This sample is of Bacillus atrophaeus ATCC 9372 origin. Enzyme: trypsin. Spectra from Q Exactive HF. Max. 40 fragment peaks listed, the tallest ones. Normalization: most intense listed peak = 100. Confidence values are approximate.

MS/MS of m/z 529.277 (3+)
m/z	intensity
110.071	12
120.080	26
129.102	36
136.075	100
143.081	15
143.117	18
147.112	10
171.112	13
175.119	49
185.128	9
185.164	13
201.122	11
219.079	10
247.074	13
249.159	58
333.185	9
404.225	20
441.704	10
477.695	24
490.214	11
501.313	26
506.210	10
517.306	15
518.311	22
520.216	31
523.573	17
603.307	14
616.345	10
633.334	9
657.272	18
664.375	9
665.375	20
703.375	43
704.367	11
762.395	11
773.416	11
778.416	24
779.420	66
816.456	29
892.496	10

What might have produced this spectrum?
AVENNEIISDINVR - 0.99

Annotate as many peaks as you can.
143.117	a2
171.112	b2
175.119	y1
501.313	y4
616.345	y5
703.375	y6
816.456	y7
Likely also present: YLNFISAAR (2+, m/z 527.79): y4 404.225, y5 517.306, y6 664.375, y7 778.416